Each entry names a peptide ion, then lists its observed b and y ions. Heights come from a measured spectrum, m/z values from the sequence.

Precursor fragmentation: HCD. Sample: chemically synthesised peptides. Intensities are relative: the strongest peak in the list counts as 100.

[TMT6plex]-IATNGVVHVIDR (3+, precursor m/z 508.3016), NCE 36
```text
  [175.119,71] <y1+>
  [290.146,5] <y2+>
  [320.182,77] <y5++>
  [343.254,20] <b1+>
  [369.716,16] <y6++>
  [403.230,43] <y3+>
  [414.291,23] <b2+>
  [447.761,3] <y8++>
  [504.783,1] <y9++>
  [511.303,13] <b8++>
  [515.339,21] <b3+>
  [555.307,1] <y10++>
  [560.837,3] <b9++>
  [590.825,2] <y11++>
  [629.382,13] <b4+>
  [639.357,77] <y5+>
  [674.893,2] <b11++>
  [686.403,100] <b5+>
  [738.426,40] <y6+>
  [785.472,49] <b6+>
  [837.494,3] <y7+>
  [884.540,24] <b7+>
  [894.516,3] <y8+>
  [1008.559,1] <y9+>
  [1180.643,1] <y11+>
```

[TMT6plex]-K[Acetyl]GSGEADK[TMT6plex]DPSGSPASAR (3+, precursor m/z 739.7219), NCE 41
```text
  [175.119,22] <y1+>
  [246.156,4] <y2+>
  [333.188,3] <y3+>
  [400.276,20] <b1+>
  [404.225,1] <y4+>
  [457.297,6] <b2+>
  [501.278,11] <y5+>
  [544.329,6] <b3+>
  [588.310,4] <y6+>
  [601.351,4] <b4+>
  [637.361,4] <b8++>
  [645.331,5] <y7+>
  [651.354,10] <y11++>
  [694.875,39] <b9++>
  [730.393,11] <b5+>
  [732.363,3] <y8+>
  [744.386,1] <y13++>
  [786.917,2] <b11++>
  [801.430,5] <b6+>
  [815.428,3] <b12++>
  [829.416,100] <y9+>
  [858.944,4] <b13++>
  [909.445,3] <y17++>
  [916.457,15] <b7+>
  [942.989,1] <b15++>
  [944.443,2] <y10+>
```

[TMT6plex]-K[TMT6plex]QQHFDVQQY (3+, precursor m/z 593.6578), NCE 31
```text
  [182.081,7] <y1+>
  [310.140,3] <y2+>
  [422.276,4] <b3++>
  [490.806,19] <b4++>
  [564.340,9] <b5++>
  [621.853,100] <b6++>
  [671.388,42] <b7++>
  [735.417,45] <b8++>
  [799.446,5] <b9++>
  [843.545,2] <b3+>
```

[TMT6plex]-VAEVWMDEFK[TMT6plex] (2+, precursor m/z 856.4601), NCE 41
```text
  [329.239,48] <b1+>
  [376.276,29] <y1+>
  [400.276,37] <b2+>
  [523.344,23] <y2+>
  [529.318,100] <b3+>
  [628.387,43] <b4+>
  [652.387,25] <y3+>
  [767.414,12] <y4+>
  [814.466,13] <b5+>
  [898.454,11] <y5+>
  [945.507,3] <b6+>
  [1060.533,12] <b7+>
  [1084.533,10] <y6+>
  [1183.602,3] <y7+>
  [1189.576,4] <b8+>
  [1312.645,2] <y8+>
  [1383.682,3] <y9+>
```

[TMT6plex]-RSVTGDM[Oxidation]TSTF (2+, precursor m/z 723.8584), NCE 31
```text
  [166.086,8] <y1+>
  [267.134,21] <y2+>
  [354.166,3] <y3+>
  [386.271,4] <b1+>
  [423.238,100] <b6++>
  [496.755,10] <b7++>
  [547.279,20] <b8++>
  [572.372,5] <b3+>
  [590.795,30] <b9++>
  [602.249,5] <y5+>
  [641.319,32] <b10++>
  [673.419,4] <b4+>
  [730.441,2] <b5+>
  [845.468,23] <b6+>
  [992.503,2] <b7+>
  [1093.551,2] <b8+>
  [1180.583,4] <b9+>
```

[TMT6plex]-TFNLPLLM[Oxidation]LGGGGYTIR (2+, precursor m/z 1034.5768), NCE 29
```text
  [175.119,19] <y1+>
  [288.203,3] <y2+>
  [331.218,25] <b1+>
  [389.251,2] <y3+>
  [478.286,19] <b2+>
  [592.329,55] <b3+>
  [609.336,2] <y5+>
  [666.357,3] <y6+>
  [682.374,4] <y13++>
  [705.413,100] <b4+>
  [723.378,4] <y7+>
  [738.916,2] <y14++>
  [780.400,12] <y8+>
  [802.466,4] <b5+>
  [893.484,14] <y9+>
  [915.550,19] <b6+>
  [1028.634,21] <b7+>
  [1040.519,8] <y10+>
  [1153.603,7] <y11+>
  [1175.670,8] <b8+>
  [1266.688,3] <y12+>
  [1288.754,5] <b9+>
  [1345.775,3] <b10+>
  [1363.740,60] <y13+>
  [1402.797,2] <b11+>
  [1476.824,8] <y14+>
  [1590.867,7] <y15+>
  [1679.903,2] <b14+>
  [1737.936,7] <y16+>
  [1894.035,3] <b16+>
```

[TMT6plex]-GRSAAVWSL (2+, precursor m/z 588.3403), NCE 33
```text
  [132.102,15] <y1+>
  [219.134,58] <y2+>
  [287.192,3] <b1+>
  [301.185,5] <b4++>
  [336.703,18] <b5++>
  [386.237,54] <b6++>
  [405.213,15] <y3+>
  [443.293,5] <b2+>
  [479.277,97] <b7++>
  [522.793,100] <b8++>
  [530.325,2] <b3+>
  [601.362,2] <b4+>
  [672.399,14] <b5+>
  [771.467,46] <b6+>
  [957.547,15] <b7+>
  [1044.579,4] <b8+>
```

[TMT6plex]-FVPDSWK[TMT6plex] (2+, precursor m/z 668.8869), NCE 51
```text
  [376.276,24] <y1+>
  [377.239,100] <b1+>
  [476.307,14] <b2+>
  [562.355,7] <y2+>
  [649.387,12] <y3+>
  [688.387,5] <b4+>
  [764.414,2] <y4+>
  [861.467,3] <y5+>
```

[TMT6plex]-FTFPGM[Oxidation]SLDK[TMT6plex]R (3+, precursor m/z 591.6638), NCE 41
```text
  [175.119,23] <y1+>
  [266.692,100] <y2++>
  [324.206,3] <y3++>
  [377.239,20] <b1+>
  [380.748,11] <y4++>
  [424.264,8] <y5++>
  [478.286,37] <b2+>
  [532.377,21] <y2+>
  [625.355,39] <b3+>
  [647.404,3] <y3+>
  [779.429,16] <b5+>
  [847.520,2] <y5+>
  [1148.630,1] <y8+>
  [1396.746,4] <y10+>
```